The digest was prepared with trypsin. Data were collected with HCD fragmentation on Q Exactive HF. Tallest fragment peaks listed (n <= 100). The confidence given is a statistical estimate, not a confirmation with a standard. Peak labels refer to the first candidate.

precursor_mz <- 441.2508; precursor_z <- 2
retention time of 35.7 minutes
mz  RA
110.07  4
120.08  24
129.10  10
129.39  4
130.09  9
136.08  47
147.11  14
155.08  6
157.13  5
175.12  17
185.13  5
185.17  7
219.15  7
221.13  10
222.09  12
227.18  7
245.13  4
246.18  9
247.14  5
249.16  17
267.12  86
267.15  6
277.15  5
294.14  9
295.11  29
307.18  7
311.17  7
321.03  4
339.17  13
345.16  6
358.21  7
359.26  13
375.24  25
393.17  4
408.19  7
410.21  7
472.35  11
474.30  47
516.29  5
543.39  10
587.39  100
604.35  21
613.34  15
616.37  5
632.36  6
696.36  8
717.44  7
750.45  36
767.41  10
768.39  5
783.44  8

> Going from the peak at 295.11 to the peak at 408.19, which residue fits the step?
The difference is 113.08, which corresponds to leucine or isoleucine (L/I), residue mass 113.08.

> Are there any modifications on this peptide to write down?
No modifications to list.

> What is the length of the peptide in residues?
Peptide length = 7 residues.

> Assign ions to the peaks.
175.12: y1
375.24: y3
474.30: y4
587.39: y5
750.45: y6
295.11: b2
408.19: b3
358.21: y3-17
267.12: a2
249.16: int. YL-28
277.15: int. YL
136.08: immonium Y

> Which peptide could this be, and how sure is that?
MYLVLSR [0.99]

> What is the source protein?
Alpha-2-macroglobulin (SMAX5B_008390, A0A2U9B3I5), residues 507 to 513; it is shared, with other genes numbering 2.